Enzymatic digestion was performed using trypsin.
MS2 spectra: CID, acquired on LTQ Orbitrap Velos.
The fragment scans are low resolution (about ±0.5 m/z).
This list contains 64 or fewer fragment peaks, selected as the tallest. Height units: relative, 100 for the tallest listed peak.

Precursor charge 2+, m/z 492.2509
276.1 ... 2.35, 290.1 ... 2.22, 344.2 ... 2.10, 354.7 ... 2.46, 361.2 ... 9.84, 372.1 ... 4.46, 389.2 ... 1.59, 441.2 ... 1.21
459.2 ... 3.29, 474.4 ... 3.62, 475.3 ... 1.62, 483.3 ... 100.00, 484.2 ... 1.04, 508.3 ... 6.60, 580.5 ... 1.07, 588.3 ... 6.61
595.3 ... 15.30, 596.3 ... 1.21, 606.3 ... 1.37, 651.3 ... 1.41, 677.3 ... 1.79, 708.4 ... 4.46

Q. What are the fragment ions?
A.
y2	290.1
y4	508.3
y5	595.3
y6	708.4
y6^2+	354.7
b2	276.1
y3-NH3	344.2
b3-NH3	372.1
b4-NH3	459.2
y3 or a3	361.2
precursor-H2O^2+	483.3
y5 iso1	596.3

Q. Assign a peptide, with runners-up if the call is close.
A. QFISFADR
Confidence: 99%

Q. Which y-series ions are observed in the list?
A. y2, y4, y5 and y6.

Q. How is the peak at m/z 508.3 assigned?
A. m/z 508.3, ion y4, the last 4 residues (FADR), charge 1+.